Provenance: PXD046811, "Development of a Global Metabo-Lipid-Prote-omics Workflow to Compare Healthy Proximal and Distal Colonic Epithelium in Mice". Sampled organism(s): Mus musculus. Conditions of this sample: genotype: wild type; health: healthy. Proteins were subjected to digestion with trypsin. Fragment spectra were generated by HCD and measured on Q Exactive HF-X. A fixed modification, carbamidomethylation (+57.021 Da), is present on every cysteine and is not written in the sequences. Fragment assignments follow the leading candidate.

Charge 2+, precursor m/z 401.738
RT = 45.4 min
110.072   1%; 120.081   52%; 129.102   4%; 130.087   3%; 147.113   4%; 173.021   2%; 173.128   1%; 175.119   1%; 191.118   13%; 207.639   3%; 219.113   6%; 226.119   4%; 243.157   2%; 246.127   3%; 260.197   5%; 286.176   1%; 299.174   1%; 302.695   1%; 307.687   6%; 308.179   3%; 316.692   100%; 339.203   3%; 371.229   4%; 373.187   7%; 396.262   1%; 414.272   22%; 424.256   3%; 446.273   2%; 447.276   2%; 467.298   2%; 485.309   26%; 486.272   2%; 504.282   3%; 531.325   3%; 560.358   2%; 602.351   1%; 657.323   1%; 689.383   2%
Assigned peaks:
mz,ion
147.11,y(1)+
602.35,y(6)+
689.38,y(7)+
129.10,y(1)-H2O+
130.09,y(1)-NH3+
173.13,a(2)+
Top hit: LSVEGAVK
Certainty: 85%
Mods: none
Monoisotopic mass: 801.4596 Da
Backbone bonds with an ion: 3 of 7
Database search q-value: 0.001
Protein: Epiplakin (Eppk1, Q8R0W0)
Protein positions: 1306-1313
Species: Mus musculus
Measured neutral mass: 801.461 Da
Order not fixed by the main ion series: V3-V7